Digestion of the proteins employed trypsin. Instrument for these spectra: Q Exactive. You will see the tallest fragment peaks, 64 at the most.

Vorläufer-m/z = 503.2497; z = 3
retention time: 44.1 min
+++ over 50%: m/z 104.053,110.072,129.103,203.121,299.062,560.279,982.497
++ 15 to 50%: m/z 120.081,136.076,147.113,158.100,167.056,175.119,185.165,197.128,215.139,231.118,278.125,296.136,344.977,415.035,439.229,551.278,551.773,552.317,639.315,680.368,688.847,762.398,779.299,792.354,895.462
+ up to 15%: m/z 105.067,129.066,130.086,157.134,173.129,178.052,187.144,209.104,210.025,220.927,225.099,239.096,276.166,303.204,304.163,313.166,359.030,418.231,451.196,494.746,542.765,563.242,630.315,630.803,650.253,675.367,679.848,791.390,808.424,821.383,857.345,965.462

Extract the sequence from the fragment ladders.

Neutral mass 1506.727 Da (precursor m/z 503.2497, 3+).

Here is the y series, read from the C-terminus and starting from water plus a proton (19.018):
y1 175.119: +156.101 = R
y2 276.166: +101.047 = T
y3 439.229: +163.063 = Y
y4 552.317: +113.088 = L/I
y5 680.368: +128.051 = Q
y6 808.424: +128.056 = Q
y7 895.462: +87.038 = S
y8 982.497: +87.035 = S
The whole peptide (MH+) lies 525.24 above the last y ion, matching unidentified residues

From these steps alone: [525.24 Da]SSQQLYTR. L is written for L/I.

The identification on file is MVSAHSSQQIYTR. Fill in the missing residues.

525.24: MVSAH, 525.237 by calculation
The peptide's calculated mass is 1506.725 Da.

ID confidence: 99%
Assignments:
104.053  imm M
110.072  imm H
136.076  imm Y
175.119  y1
203.121  a2
209.104  int. AH
225.099  int. HS
231.118  b2
276.166  y2
278.125  int. SAH-H2O
296.136  int. SAH
439.229  y3
551.278  y9-H2O++
551.773  y9-NH3++
552.317  y4
560.279  y9++
630.315  y11-H2O++
630.803  y11-NH3++
639.315  y11++
679.848  y12-H2O++
680.368  y5
688.847  y12++
791.390  y6-NH3
808.424  y6
895.462  y7
965.462  y8-NH3
982.497  y8